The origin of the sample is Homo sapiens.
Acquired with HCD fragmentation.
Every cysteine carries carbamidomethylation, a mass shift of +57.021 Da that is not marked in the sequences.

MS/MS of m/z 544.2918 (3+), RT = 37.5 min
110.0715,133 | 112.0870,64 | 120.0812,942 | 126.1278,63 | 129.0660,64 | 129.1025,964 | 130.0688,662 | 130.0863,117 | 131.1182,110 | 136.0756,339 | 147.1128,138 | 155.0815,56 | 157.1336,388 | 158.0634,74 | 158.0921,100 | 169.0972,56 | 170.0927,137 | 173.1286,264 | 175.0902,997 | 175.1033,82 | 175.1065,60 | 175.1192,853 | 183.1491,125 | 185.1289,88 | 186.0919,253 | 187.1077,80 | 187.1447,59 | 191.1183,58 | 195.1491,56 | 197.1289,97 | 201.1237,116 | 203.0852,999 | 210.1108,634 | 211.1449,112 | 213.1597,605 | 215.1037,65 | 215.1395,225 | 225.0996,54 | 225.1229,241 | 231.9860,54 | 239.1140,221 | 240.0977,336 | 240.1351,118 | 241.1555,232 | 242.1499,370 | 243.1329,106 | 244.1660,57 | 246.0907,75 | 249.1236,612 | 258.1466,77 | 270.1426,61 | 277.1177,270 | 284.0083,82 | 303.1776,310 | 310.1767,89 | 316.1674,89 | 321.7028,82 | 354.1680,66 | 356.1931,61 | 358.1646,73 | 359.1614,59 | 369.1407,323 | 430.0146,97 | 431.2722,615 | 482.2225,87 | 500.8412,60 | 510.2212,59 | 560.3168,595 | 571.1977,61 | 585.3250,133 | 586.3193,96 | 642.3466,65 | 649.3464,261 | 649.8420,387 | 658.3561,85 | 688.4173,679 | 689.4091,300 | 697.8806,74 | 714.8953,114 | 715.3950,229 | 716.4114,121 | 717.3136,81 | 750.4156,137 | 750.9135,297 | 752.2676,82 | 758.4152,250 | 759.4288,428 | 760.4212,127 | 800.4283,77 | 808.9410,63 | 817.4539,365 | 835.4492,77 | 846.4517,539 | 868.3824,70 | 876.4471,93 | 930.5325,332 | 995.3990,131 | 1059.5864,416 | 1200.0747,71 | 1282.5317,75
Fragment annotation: 175.1192 -> y1+ +R; 303.1776 -> y2+ +Q; 431.2722 -> y3+ +K; 560.3168 -> y4+ +E; 688.4173 -> y5+ +K; 817.4539 -> y6+ +E; 930.5325 -> y7+ +L; 1059.5864 -> y8+ +E; 658.3561 -> y10++ +QQ; 714.8953 -> y11++ +I; 750.4156 -> y12++ +A; 203.0852 -> b2+ +MA; 316.1674 -> b3+ +I; 158.0921 -> y1-NH3+; 800.4283 -> y6-NH3+; 585.3250 -> y9-H2O++; 649.3464 -> y10-H2O++; 649.8420 -> y10-NH3++; 175.0902 -> a2+; 112.0870 -> immonium R-NH3
Candidate peptides: {"MAIQQELEKEKQR": "99%"}
PTMs: none
Molecular formula: C68H119N21O23S
Mass error: +1.7 ppm
Explained intensity: 34%
Bond coverage: 11 of 12
Protein match: STAM-binding protein (STAMBP, O95630)
Location: 136-148
Species: Homo sapiens
Precursor neutral mass: 1629.854 Da